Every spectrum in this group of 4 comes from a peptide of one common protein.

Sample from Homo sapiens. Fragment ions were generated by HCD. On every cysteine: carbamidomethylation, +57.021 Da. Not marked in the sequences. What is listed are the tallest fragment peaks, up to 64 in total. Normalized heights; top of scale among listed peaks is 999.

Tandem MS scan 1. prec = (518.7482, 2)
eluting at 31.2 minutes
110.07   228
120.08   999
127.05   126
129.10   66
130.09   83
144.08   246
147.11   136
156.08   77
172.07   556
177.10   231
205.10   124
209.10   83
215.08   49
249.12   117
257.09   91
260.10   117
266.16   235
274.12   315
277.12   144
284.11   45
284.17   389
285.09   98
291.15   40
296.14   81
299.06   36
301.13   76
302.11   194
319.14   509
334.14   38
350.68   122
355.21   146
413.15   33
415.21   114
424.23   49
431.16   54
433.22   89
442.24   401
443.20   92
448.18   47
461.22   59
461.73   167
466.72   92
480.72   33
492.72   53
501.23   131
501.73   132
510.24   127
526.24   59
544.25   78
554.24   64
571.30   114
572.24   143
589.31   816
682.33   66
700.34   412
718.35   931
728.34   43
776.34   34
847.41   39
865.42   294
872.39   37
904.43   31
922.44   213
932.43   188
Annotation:
mz,ion
110.07,imm H
120.08,imm F
129.10,y1-H2O
130.09,y1-NH3
144.08,a2
147.11,y1
172.07,b2
177.10,int GF-CO
205.10,int GF
209.10,int AH
249.12,int FE-CO
266.16,y2-H2O
277.12,int FE
284.17,y2
291.15,a3
296.14,int SAH
301.13,b3-H2O
302.11,b3-NH3
319.14,b3
334.14,int GFE
350.68,y6-H2O^2+
355.21,y3
424.23,y4-H2O
431.16,b4-NH3
433.22,y7^2+
442.24,y4
443.20,int FSAH
448.18,b4
461.73,y8^2+
510.24,p-NH3^2+
571.30,y5-H2O
589.31,y5
700.34,y6-H2O
718.35,y6
847.41,y7-H2O
865.42,y7
904.43,y8-H2O
922.44,y8
Call: NGFEFSAHK
Confidence in the match: firm
Next best: -

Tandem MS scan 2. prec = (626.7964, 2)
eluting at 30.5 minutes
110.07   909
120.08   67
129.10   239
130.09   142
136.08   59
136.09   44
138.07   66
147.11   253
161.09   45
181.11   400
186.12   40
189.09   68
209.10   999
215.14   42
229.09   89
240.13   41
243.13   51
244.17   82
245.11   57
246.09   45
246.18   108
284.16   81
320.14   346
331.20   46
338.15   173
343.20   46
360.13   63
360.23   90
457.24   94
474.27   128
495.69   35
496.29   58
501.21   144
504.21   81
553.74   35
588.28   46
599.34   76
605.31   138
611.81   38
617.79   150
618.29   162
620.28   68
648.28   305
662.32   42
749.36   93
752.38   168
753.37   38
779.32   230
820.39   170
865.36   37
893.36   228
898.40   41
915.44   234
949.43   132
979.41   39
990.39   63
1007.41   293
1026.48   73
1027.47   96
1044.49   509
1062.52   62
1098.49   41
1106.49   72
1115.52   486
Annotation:
mz,ion
110.07,imm H
120.08,imm F
129.10,y1-H2O
130.09,y1-NH3
136.08,imm Y
147.11,y1
181.11,a2
209.10,b2
229.09,int NN
246.09,int MN
246.18,y2
320.14,b3-H2O
338.15,b3
343.20,y3-NH3
360.13,int MNN
360.23,y3
457.24,y4-NH3
474.27,y4
495.69,b8-NH3^2+
501.21,b4
504.21,b8^2+
553.74,b9^2+
588.28,y5-NH3
605.31,y5
617.79,p-H2O^2+
618.29,p-NH3^2+
620.28,a5
648.28,b5
752.38,y6
779.32,b6
865.36,a7
893.36,b7
915.44,y7
979.41,a8
990.39,b8-NH3
1007.41,b8
1026.48,y8-H2O
1044.49,y8
1098.49,y9-NH3
1106.49,b9
1115.52,y9
Call: HAEYFMNNVK
Confidence in the match: firm
Next best: -

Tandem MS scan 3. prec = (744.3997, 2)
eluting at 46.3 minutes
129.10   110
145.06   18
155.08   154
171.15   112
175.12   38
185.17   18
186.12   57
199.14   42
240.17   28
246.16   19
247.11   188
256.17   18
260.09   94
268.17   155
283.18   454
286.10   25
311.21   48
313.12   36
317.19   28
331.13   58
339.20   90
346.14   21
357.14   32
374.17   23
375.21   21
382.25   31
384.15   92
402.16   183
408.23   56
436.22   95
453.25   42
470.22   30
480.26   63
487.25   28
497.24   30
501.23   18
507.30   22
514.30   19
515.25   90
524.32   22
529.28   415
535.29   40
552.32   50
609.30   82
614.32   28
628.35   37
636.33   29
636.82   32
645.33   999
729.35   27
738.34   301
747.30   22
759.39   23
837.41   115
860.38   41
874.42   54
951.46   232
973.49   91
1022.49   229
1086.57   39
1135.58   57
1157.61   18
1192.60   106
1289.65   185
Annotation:
mz,ion
155.08,int PG
171.15,a2
175.12,y1
199.14,b2
246.16,y2
268.17,int PGL
317.19,y3
339.20,int PGLA
453.25,int PGLAN
480.26,y4
552.32,int PGLANV
609.30,y5
636.33,y12-H2O^2+
636.82,y12-NH3^2+
645.33,y12^2+
738.34,y6
837.41,y7
951.46,y8
1022.49,y9
1135.58,y10
1192.60,y11
1289.65,y12
Call: VVPGLANVEEYAAR
Confidence in the match: firm
Next best: -

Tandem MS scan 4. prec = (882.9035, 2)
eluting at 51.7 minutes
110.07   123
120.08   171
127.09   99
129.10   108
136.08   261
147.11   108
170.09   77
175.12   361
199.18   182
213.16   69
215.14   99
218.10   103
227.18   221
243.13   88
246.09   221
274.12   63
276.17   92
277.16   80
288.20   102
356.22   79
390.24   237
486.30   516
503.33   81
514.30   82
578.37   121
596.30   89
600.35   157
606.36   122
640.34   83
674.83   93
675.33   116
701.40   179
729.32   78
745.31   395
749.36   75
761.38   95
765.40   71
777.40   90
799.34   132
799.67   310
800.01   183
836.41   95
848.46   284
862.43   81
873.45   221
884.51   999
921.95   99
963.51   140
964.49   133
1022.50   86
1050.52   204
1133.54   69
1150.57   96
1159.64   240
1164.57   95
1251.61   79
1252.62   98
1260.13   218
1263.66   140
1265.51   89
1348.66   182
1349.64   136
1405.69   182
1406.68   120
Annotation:
mz,ion
120.08,imm F
175.12,y1
218.10,a2
246.09,b2
276.17,y2
486.30,y4
600.35,y5
674.83,y12^2+
675.33,y12^2+ 13C
701.40,y6
848.46,y7
963.51,y8
1050.52,y9
1164.57,y10
1251.61,y11
1252.62,y11 13C
1348.66,y12
1405.69,y13
Call: NMNGPSNSDFTNPLTR
Confidence in the match: firm
Next best: -

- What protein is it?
  Kelch-like protein 10 (KLHL10, Q6JEL2).

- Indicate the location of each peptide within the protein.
  NGFEFSAHK (46-54), HAEYFMNNVK (235-244), NMNGPSNSDFTNPLTR (270-285), VVPGLANVEEYAAR (571-584).

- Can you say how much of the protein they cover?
  Coverage: 49 of 608 residues, 8%.